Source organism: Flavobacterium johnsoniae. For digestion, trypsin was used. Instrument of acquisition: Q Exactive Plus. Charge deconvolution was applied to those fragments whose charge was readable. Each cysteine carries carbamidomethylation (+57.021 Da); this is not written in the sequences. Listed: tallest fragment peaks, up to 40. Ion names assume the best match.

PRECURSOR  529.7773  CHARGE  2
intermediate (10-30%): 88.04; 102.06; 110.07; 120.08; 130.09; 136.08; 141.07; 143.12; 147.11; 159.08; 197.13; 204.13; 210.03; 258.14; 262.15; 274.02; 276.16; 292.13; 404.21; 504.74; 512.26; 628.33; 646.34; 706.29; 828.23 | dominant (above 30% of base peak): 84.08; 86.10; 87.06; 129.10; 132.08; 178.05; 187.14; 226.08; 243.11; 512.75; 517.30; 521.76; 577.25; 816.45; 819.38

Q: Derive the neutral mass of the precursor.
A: 1057.540 Da. Working: subtract the proton mass 1.00728 from the m/z, then multiply by 2.

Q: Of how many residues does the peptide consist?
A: 9 residues.

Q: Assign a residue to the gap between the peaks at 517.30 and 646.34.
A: Measured gap 129.04 versus residue mass 129.04: a match to glutamate (E).

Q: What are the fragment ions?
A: 147.11 -> y1 +K, 276.16 -> y2 +E, 404.21 -> y3 +Q, 517.30 -> y4 +I, 646.34 -> y5 +E, 816.45 -> y7 +GL, 243.11 -> b2 +NQ, 129.10 -> y1-H2O, 130.09 -> y1-NH3, 258.14 -> y2-H2O, 628.33 -> y5-H2O, 226.08 -> b2-NH3, 87.06 -> a1, 84.08 -> Imm-K-NH3, 86.10 -> Imm-L/I, 102.06 -> Imm-E

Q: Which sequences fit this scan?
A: NQGLEIQEK - confident, 99%

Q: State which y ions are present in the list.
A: y1, y2, y3, y4, y5 and y7.